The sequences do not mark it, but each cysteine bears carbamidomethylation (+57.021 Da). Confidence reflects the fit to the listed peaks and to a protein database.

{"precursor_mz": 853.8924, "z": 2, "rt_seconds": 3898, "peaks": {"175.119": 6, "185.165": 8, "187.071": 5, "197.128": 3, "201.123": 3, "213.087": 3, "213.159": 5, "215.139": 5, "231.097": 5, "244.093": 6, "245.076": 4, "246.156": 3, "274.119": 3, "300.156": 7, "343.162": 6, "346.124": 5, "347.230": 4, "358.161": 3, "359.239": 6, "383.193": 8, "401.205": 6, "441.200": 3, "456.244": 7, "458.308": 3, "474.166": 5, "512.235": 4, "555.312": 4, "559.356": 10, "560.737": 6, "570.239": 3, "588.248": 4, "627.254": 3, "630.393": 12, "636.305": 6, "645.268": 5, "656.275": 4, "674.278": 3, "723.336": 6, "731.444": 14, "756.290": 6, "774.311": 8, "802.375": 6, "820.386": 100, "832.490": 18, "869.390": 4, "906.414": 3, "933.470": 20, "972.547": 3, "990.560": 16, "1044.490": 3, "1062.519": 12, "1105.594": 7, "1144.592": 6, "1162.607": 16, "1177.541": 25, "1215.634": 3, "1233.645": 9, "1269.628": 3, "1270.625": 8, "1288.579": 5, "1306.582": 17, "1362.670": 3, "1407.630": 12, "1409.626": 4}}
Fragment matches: [(347.230, "y3"), (636.305, "y5"), (723.336, "y6"), (820.386, "y7"), (933.470, "y8"), (1062.519, "y9"), (1177.541, "y10"), (1306.582, "y11"), (1407.630, "y12"), (187.071, "b2"), (300.156, "b3"), (401.205, "b4"), (645.268, "b6"), (774.311, "b7"), (802.375, "y7-H2O"), (1044.490, "y9-H2O"), (1288.579, "y11-H2O"), (383.193, "b4-H2O"), (512.235, "b5-H2O"), (627.254, "b6-H2O"), (869.390, "b8-H2O"), (197.128, "int LT-H2O"), (201.123, "int SL"), (213.087, "int TE-H2O"), (215.139, "int LT"), (231.097, "int TE"), (245.076, "int ED"), (346.124, "int TED"), (358.161, "int DQ[+0.9840]L"), (474.166, "int PSCE"), (674.278, "int PSCESL")]
Match: ADLTEDQ[+0.9840]LPSCESLK
Probability: 0.99
PTMs: deamidation on Q7 | Elemental formula: C70H115N17O30S | Bond coverage: 10 of 14 | Protein match: Phosphoglycerate mutase 1 (PGAM1, P18669) | Taxon: Homo sapiens

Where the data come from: The sample analysed here came from Homo sapiens. Recorded for this sample: strain: NB4; material: cells; medium: RPMI-1640; method: label-free nanoLC-MS/MS, Q Exactive, Top10 HCD. Fragmentation | HCD.